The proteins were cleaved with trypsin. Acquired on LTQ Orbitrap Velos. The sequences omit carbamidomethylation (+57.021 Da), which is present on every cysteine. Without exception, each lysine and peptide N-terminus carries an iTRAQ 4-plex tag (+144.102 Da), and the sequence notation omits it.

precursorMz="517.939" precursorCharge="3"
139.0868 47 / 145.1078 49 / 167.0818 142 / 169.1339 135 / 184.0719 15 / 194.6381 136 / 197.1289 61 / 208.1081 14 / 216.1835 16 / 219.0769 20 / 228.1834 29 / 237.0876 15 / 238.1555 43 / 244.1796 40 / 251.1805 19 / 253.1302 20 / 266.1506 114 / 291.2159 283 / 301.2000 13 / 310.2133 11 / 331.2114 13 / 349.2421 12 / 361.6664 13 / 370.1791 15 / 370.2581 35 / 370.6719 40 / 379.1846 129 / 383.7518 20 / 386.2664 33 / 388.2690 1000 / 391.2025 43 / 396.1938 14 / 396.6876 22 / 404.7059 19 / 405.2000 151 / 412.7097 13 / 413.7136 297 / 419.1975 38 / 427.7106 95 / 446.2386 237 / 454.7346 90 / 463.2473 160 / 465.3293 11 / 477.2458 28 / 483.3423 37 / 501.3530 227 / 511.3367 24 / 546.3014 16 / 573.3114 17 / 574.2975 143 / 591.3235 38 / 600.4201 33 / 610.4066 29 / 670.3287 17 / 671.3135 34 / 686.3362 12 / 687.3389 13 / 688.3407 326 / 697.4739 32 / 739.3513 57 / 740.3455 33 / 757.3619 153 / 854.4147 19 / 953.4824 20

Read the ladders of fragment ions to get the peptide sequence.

Precursor neutral mass is 1550.795 Da (m/z 517.939, charge state 3+).

y ions: C-terminus first, starting mass water plus a proton (19.018):
y1 291.2159: +272.1981 = K(+144.10)
y2 388.2690: +97.0531 = P
y3 501.3530: +113.0840 = L/I
y4 600.4201: +99.0671 = V
y5 697.4739: +97.0538 = P
MH+ minus the last y ion: 854.33 = an open gap

b series, reading in from the N-terminus, initial value a proton (1.007):
b1 244.1796: +243.1723 = V with the terminal +144.10
b2 331.2114: +87.0318 = S
b3 446.2386: +115.0272 = D
b4 574.2975: +128.0589 = Q
b5 688.3407: +114.0432 = N

b 688.3407 plus y 697.4739 differs from the neutral mass plus two protons by 167.00 = S(+79.97)

The matched peptide is VSDQNS[Phospho]PVLPK, calculated mass 1550.795 Da. The ladders do not distinguish L from I.

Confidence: 99%
Peaks accounted for: 169.1339: internal PV-CO, 194.6381: y2++, 197.1289: internal PV, 216.1835: a1, 244.1796: b1, 251.1805: y3++, 291.2159: y1, 310.2133: internal PVL, 331.2114: b2, 349.2421: y5++, 370.2581: y2-H2O, 383.7518: y6-H3PO4++, 388.2690: y2, 446.2386: b3, 483.3423: y3-H2O, 501.3530: y3, 546.3014: a4, 574.2975: b4, 600.4201: y4, 670.3287: b5-H2O, 671.3135: b5-NH3, 688.3407: b5, 697.4739: y5, 757.3619: b6-H3PO4, 854.4147: b7-H3PO4, 953.4824: b8-H3PO4